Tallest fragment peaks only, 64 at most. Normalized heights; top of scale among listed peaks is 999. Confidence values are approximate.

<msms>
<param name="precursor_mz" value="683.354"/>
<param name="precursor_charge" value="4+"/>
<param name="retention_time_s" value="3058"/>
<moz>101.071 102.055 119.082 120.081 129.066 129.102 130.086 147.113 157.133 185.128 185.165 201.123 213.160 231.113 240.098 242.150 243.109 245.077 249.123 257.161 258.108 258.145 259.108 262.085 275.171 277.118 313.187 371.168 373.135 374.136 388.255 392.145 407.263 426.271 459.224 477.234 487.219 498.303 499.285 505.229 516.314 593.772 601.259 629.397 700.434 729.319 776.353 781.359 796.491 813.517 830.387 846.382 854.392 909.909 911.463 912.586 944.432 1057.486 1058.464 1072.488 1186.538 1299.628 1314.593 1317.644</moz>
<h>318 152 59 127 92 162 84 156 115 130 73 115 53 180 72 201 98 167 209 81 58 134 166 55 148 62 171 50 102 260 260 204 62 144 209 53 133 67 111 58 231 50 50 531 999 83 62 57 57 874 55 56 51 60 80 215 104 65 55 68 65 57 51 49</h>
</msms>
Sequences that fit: {"EFDINQQNSKIEDEQVLALQLQK": "almost certain"}
Modifications: none
Calculated mass: 2729.3872 Da
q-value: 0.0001
Source protein: Myosin-6 (MYH6, P13533)
Residues: 1086-1108
Measured neutral mass: 2729.387 Da
Order not shown by the fragments: E1-F2, N5-I11, E12-D13, E14-Q15
Assignments: 147.113: y1 | 275.171: y2 | 388.255: y3 | 516.314: y4 | 629.397: y5 | 700.434: y6 | 813.517: y7 | 407.263: y7++ | 912.586: y8 | 277.118: b2 | 392.145: b3 | 505.229: b4 | 1317.644: b11 | 781.359: b13++ | 909.909: b15++ | 129.102: y1-H2O | 130.086: y1-NH3 | 257.161: y2-H2O | 258.145: y2-NH3 | 498.303: y4-H2O | 499.285: y4-NH3 | 796.491: y7-NH3 | 259.108: b2-H2O | 374.136: b3-H2O | 487.219: b4-H2O | 601.259: b5-H2O | 729.319: b6-H2O | 1186.538: b10-H2O | 593.772: b10-H2O++ | 1299.628: b11-H2O | 102.055: a1 | 249.123: a2 | 477.234: a4 | 157.133: internal LA-CO | 185.128: internal LA | 185.165: internal VL-CO | 213.160: internal VL | 240.098: internal EQ-H2O | 242.150: internal LQ | 243.109: internal NQ | 245.077: internal ED | 258.108: internal EQ | 313.187: internal ALQ | 371.168: internal NQQ | 373.135: internal DEQ | 426.271: internal LALQ | 101.071: imm Q | 120.081: imm F

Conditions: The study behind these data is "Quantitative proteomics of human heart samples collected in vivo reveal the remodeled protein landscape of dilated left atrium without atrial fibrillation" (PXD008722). Biological source: Homo sapiens. Sample conditions: material: right atrium biopsy; clinical group: mitral valve regurgitation; fraction: 8. Digestion protease: trypsin. Acquisition: HCD on Q Exactive.